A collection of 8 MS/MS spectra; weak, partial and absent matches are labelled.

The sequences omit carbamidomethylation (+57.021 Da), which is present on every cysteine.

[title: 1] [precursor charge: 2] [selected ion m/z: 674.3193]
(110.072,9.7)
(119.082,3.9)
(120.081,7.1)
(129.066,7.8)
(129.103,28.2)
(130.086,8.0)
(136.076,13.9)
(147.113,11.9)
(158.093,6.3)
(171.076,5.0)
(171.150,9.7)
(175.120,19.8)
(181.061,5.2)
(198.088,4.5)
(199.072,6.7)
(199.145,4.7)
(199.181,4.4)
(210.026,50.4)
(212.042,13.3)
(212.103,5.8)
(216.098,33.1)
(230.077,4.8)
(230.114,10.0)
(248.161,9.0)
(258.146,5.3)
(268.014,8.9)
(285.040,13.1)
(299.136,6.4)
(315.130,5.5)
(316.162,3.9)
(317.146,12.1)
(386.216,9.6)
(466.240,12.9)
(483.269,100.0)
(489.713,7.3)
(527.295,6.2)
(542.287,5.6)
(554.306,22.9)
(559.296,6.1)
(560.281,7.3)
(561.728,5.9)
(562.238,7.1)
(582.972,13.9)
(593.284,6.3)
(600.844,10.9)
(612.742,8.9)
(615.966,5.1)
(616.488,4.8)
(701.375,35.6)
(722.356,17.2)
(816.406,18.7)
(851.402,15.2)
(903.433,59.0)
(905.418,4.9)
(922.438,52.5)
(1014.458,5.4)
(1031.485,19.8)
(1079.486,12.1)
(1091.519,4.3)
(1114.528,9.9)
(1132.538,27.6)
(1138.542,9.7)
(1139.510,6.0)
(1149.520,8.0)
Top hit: TNTQSDFAPPNR, probability 99%
Modifications: none | Formula: C56H86N18O21 | Error: +1.9 ppm | Share of listed intensity explained: 49% | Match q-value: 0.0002 | Taxon: Trypanosoma brucei | Order taken from the database: T1-N2, P10-N11
Ion assignments:
* 483.269 = y4
* 903.433 = y8
* 701.375 = y6
* 216.098 = b2
* 1132.538 = y10
* 554.306 = y5
* 175.120 = y1
* 1031.485 = y9
* 816.406 = y7
* 466.240 = y4-NH3
* 317.146 = b3
* 230.114 = internal-TQ
* 1114.528 = y10-H2O
* 386.216 = y3
* 120.081 = Imm-F
* 199.072 = b2-NH3
* 299.136 = b3-H2O
* 158.093 = y1-NH3
* 212.103 = internal-PN
* 1014.458 = y9-NH3
* 198.088 = b2-H2O

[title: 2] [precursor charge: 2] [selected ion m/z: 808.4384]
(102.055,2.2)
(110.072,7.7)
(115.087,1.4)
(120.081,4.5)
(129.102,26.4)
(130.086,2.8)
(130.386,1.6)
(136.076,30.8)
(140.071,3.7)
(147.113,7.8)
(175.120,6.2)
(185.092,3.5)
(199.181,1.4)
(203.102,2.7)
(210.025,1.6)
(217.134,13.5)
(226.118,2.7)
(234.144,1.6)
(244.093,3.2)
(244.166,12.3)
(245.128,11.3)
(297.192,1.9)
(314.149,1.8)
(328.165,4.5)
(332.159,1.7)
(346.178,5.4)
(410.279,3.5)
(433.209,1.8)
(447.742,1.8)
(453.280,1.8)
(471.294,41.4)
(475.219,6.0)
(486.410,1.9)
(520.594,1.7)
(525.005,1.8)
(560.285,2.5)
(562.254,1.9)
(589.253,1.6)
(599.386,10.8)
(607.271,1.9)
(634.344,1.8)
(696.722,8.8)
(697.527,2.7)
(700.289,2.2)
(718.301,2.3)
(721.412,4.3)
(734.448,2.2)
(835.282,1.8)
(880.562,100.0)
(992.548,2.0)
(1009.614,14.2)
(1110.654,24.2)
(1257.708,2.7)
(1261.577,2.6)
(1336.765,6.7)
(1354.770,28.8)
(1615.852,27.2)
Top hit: SSSPFTEPALKPGGIK, probability 99%
Modifications: none | Formula: C73H118N18O23 | Error: +0.3 ppm | Share of listed intensity explained: 71% | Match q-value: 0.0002 | Order taken from the database: P8-L10, P12-I15
Ion assignments:
* 880.562 = y9
* 471.294 = y5
* 1354.770 = y13
* 129.102 = y1-H2O
* 1110.654 = y11
* 1009.614 = y10
* 217.134 = internal-PF-CO
* 245.128 = internal-PF
* 599.386 = y6
* 147.113 = y1
* 1336.765 = y13-H2O
* 475.219 = internal-PFTE
* 346.178 = internal-PFT
* 120.081 = Imm-F
* 328.165 = internal-PFT-H2O
* 721.412 = y14²⁺
* 410.279 = internal-PALK
* 185.092 = internal-SP
* 244.093 = b3-H2O
* 130.086 = y1-NH3
* 1257.708 = y12
* 718.301 = b7-H2O
* 102.055 = Imm-E
* 607.271 = b6
* 314.149 = internal-SPF-H2O
* 433.209 = internal-SPFT
* 332.159 = internal-SPF
* 589.253 = b6-H2O

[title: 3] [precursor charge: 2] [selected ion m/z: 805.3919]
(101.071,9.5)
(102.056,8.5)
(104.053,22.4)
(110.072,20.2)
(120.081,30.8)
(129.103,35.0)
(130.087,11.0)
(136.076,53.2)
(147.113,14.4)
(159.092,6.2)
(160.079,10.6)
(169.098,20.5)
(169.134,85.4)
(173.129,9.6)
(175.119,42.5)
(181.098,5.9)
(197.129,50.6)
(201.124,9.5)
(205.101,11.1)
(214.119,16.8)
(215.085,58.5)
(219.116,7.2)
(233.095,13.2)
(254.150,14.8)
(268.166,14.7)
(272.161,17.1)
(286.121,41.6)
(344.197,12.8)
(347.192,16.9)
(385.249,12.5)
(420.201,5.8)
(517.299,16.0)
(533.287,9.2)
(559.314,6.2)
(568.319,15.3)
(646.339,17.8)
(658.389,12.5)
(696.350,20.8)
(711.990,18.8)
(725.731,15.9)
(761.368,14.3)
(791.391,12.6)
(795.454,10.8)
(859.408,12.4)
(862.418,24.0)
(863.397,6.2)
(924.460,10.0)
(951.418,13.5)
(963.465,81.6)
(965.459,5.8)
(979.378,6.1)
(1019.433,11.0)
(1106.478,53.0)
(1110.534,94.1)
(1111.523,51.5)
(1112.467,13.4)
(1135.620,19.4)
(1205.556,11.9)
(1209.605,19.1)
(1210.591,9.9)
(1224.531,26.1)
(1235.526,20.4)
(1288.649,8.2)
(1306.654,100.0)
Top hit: MTAPVFTTDEGIAEK, probability 99%
Modifications: none | Formula: C70H112N16O25S | Error: -0.8 ppm | Share of listed intensity explained: 56% | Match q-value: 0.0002 | Taxon: Trypanosoma brucei | Order taken from the database: M1-T2, G11-I12, A13-E14
Ion assignments:
* 1306.654 = y12
* 1110.534 = y10
* 169.134 = internal-PV-CO
* 963.465 = y9
* 215.085 = b2-H2O
* 197.129 = internal-PV
* 286.121 = b3-H2O
* 129.103 = y1-H2O
* 120.081 = Imm-F
* 862.418 = y8
* 104.053 = Imm-M
* 169.098 = internal-AP
* 1209.605 = y11
* 646.339 = y6
* 347.192 = y3
* 517.299 = y5
* 268.166 = internal-APV
* 147.113 = y1
* 761.368 = y7
* 233.095 = b2
* 344.197 = internal-PVF
* 205.101 = a2
* 130.087 = y1-NH3
* 102.056 = Imm-E
* 1288.649 = y12-H2O

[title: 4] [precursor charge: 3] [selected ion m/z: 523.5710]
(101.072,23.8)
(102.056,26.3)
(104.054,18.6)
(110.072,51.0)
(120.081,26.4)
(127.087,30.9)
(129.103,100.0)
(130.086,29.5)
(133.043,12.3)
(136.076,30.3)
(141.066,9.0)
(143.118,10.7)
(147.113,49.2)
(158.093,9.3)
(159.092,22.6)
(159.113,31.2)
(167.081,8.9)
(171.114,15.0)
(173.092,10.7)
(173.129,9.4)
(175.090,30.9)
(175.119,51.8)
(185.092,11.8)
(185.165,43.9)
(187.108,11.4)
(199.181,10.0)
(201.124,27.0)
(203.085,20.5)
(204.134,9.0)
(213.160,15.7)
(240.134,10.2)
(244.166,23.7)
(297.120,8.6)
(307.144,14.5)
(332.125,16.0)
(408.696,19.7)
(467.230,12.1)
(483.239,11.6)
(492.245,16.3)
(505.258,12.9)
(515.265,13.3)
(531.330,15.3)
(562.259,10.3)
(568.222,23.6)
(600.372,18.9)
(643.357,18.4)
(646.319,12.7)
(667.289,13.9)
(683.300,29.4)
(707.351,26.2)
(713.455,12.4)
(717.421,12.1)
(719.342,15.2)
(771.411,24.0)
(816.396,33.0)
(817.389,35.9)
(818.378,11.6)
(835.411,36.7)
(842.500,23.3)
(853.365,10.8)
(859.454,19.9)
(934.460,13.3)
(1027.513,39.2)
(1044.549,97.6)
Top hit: KYGHTEWVTCCK, probability 90%
Modifications: only the fixed ones | Formula: C68H101N19O20S2 | Error: +0.0 ppm | Share of listed intensity explained: 27% | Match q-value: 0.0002 | Taxon: Trypanosoma brucei | Order taken from the database: K1-E6, T9-C10
Ion assignments:
* 129.103 = y1-H2O
* 110.072 = Imm-H
* 147.113 = y1
* 136.076 = Imm-Y
* 130.086 = y1-NH3
* 102.056 = Imm-E
* 568.222 = y4
* 159.092 = Imm-W
* 492.245 = b8-H2O²⁺
* 307.144 = y2
* 667.289 = y5
* 133.043 = Imm-C(cam)
* 853.365 = y6

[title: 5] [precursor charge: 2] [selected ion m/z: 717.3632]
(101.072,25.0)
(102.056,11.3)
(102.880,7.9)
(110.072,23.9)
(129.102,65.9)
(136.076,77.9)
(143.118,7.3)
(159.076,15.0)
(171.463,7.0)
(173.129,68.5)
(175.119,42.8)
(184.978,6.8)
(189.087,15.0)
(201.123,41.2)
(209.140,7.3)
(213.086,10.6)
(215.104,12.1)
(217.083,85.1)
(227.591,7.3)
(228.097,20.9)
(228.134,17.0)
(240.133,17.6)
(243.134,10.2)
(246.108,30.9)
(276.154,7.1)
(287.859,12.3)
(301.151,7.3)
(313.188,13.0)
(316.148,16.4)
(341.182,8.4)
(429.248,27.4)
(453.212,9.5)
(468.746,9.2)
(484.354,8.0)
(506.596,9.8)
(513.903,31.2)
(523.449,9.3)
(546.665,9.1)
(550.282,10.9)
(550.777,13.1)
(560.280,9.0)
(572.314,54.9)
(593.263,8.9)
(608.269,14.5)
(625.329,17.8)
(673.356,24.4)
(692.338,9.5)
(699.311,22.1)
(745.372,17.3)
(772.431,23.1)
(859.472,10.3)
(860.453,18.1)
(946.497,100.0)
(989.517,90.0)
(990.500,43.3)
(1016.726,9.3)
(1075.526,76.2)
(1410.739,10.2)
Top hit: TGSIESSVTPQATR, probability 99%
Modifications: none | Formula: C58H100N18O24 | Error: -2.7 ppm | Share of listed intensity explained: 32% | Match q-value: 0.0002 | Taxon: Trypanosoma brucei | Order taken from the database: T1-G2, P10-T13
Ion assignments:
* 946.497 = y9
* 1075.526 = y10
* 572.314 = y5
* 175.119 = y1
* 246.108 = b3
* 101.072 = Imm-Q
* 673.356 = y6
* 772.431 = y7
* 228.097 = b3-H2O
* 159.076 = b2
* 102.056 = Imm-E
* 859.472 = y8
* 341.182 = b4-H2O
* 301.151 = internal-QAT

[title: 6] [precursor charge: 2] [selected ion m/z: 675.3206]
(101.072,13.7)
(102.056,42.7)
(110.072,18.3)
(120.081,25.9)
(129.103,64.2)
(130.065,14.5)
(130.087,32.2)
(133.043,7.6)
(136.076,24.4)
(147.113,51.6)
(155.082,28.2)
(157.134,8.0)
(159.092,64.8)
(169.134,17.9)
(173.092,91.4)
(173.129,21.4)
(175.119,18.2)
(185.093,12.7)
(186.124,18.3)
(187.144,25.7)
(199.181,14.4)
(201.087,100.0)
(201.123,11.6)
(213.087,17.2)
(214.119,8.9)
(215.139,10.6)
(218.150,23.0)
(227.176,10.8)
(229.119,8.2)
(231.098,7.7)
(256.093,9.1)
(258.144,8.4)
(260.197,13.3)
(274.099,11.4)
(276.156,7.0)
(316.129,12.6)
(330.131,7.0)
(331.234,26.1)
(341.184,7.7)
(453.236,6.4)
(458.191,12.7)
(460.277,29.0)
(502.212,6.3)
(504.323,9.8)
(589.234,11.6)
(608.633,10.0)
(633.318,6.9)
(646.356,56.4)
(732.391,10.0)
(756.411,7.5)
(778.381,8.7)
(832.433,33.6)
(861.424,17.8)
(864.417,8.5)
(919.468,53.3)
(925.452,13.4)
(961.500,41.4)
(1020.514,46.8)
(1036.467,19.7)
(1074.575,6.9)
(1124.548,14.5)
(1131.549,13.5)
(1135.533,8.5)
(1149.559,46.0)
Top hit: AEETSWWELAK, probability 99%
Modifications: none | Formula: C62H88N14O20 | Error: -2.4 ppm | Share of listed intensity explained: 59% | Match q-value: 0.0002 | Taxon: Trypanosoma brucei | Order taken from the database: A1-E2
Ion assignments:
* 201.087 = b2
* 173.092 = a2
* 159.092 = Imm-W
* 129.103 = y1-H2O
* 646.356 = y5
* 919.468 = y7
* 147.113 = y1
* 1020.514 = y8
* 1149.559 = y9
* 102.056 = Imm-E
* 832.433 = y6
* 130.087 = y1-NH3
* 460.277 = y4
* 331.234 = y3
* 218.150 = y2
* 213.087 = internal-ET-H2O
* 1131.549 = y9-H2O
* 316.129 = internal-WE
* 201.123 = y2-NH3
* 231.098 = internal-ET
* 330.131 = b3
* 502.212 = internal-WWE

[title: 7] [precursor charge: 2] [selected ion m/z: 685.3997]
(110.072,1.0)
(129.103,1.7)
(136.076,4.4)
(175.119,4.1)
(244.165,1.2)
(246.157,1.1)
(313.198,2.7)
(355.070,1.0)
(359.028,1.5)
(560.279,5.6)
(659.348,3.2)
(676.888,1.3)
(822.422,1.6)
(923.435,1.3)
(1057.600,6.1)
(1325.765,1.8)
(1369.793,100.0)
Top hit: VGRPNTATLALTR, probability 60%
Ion assignments:
* 1369.793 = p
* 1057.600 = y10
* 175.119 = y1
* 313.198 = b3
* 129.103 = a2
* 676.888 = p-NH3²⁺

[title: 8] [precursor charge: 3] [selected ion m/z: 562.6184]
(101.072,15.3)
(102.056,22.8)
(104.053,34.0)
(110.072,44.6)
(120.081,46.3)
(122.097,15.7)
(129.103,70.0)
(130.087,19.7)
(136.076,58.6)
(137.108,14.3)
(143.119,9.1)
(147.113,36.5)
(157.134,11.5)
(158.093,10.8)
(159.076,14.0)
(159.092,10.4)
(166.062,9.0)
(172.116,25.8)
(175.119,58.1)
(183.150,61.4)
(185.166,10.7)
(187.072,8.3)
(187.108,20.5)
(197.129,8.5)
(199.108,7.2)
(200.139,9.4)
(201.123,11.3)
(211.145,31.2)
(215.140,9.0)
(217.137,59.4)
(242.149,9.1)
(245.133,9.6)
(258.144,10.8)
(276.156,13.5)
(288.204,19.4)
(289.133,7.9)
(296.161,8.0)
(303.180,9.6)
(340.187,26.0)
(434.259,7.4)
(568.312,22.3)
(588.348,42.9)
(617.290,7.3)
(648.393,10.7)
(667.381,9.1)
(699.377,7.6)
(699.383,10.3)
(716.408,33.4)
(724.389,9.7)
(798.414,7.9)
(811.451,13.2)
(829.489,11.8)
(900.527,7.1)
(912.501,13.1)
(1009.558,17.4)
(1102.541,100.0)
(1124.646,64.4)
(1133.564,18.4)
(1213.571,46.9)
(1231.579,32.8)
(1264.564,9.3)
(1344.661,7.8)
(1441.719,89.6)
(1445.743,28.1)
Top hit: MLPIEPSEDRLEEK, probability 90%
Modifications: none | Formula: C72H120N18O26S | Error: -0.5 ppm | Share of listed intensity explained: 38% | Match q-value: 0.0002 | Taxon: Trypanosoma brucei | Order taken from the database: M1-L2, P6-E12
Ion assignments:
* 1102.541 = y9
* 1441.719 = y12
* 129.103 = y1-H2O
* 217.137 = a2
* 1213.571 = y10-H2O
* 147.113 = y1
* 104.053 = Imm-M
* 1231.579 = y10
* 340.187 = internal-PIE
* 102.056 = Imm-E
* 130.087 = y1-NH3
* 276.156 = y2
* 258.144 = y2-H2O
* 245.133 = b2
* 1344.661 = y11

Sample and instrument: The sample derives from Trypanosoma brucei. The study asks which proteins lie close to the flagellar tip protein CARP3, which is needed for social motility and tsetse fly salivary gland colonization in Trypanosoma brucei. The protease used was trypsin. The data come from Q Exactive. Multiply charged fragments may be listed at their singly charged m/z, since the data were charge-deconvoluted.